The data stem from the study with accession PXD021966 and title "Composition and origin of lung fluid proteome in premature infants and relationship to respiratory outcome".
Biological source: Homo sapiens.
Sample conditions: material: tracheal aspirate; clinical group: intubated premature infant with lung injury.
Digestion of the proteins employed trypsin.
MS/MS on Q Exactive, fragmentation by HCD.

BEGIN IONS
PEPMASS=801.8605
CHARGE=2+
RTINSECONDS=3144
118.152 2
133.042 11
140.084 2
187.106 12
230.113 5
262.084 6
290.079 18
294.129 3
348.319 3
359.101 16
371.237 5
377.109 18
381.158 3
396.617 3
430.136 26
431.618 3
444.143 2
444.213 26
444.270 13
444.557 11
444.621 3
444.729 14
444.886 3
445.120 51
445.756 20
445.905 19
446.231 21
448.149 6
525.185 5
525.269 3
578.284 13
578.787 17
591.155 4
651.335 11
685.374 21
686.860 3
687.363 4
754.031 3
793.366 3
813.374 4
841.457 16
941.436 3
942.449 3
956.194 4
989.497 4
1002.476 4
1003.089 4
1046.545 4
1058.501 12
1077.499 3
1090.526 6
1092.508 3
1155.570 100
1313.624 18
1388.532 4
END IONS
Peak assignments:
* 133.04 = a1
* 262.08 = a2
* 290.08 = b2
* 359.10 = b3-H2O
* 371.24 = y3
* 377.11 = b3
* 430.14 = b4-H2O
* 448.15 = b4
* 578.28 = y10++
* 578.79 = y10++ M+1
* 685.37 = y5
* 841.46 = y7
* 1058.50 = y9
* 1155.57 = y10
* 1313.62 = y12
Putative peptide: C[Carbamidomethyl]ESAPGC[Carbamidomethyl]GVWQRPV (prob. 99%)
Elemental formula: C67H103N21O21S2; Precursor error: -0.9 ppm; Intensity explained: 50%; Bond coverage: 7 of 13; Protein: Calnexin (CANX, P27824); Taxon: Homo sapiens; Precursor neutral mass: 1601.706 Da; Specificity: one end was not made by the enzyme; Order not fixed by the main ion series: C1-E2, G6-C7, G8-V9, W10-Q11, R12-V14